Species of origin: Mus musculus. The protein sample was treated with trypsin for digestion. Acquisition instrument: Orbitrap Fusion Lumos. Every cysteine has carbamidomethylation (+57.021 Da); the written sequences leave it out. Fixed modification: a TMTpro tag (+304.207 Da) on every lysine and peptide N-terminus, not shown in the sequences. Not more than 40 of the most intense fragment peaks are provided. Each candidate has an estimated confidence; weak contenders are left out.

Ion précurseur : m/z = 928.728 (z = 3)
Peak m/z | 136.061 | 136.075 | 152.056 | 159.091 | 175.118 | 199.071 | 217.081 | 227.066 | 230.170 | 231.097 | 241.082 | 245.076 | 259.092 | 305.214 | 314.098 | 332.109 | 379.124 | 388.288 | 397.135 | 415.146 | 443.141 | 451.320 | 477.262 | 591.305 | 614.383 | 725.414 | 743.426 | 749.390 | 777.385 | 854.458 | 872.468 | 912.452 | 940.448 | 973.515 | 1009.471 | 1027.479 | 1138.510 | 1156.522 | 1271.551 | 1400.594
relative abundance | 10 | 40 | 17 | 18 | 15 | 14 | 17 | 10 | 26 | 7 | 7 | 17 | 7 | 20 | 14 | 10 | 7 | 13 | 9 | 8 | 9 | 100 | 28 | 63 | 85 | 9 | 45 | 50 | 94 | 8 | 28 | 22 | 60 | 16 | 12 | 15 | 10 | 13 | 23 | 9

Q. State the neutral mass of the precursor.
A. M = (m/z − 1.00728) × 3 = 2783.162 Da.

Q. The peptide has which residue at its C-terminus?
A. Lysine, symbol K.

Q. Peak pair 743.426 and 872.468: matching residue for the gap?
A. The residue matching the gap of 129.042 is glutamate (E), residue mass 129.043.

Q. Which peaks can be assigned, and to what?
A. 451.320 is y1, 777.385 is b4, 614.383 is y2, 591.305 is b3, 940.448 is b5, 749.390 is a4, 743.426 is y3, 136.075 is immonium Y, 872.468 is y4, 477.262 is b2, 1271.551 is b8, 912.452 is a5, 305.214 is whole tag, 159.091 is immonium W, 217.081 is int. SE, 245.076 is int. ED, 973.515 is y5, 1027.479 is b6, 199.071 is int. SE-H2O, 314.098 is int. SED-H2O, 1156.522 is b7, 1009.471 is b6-H2O, 332.109 is int. SED, 1138.510 is b7-H2O, 227.066 is int. ED-H2O, 725.414 is y3-H2O, 1400.594 is b9, 854.458 is y4-H2O, 241.082 is int. EE-H2O, 231.097 is int. TE, 259.092 is int. EE

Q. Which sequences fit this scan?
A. GDNWYSEDEDT[Phospho]DTEEYK 98%

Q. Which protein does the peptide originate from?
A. Chaperone Ric-8B (Ric8b, Q80XE1), residues 463 to 479.

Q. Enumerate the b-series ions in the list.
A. b2, b3, b4, b5, b6, b7, b8 and b9.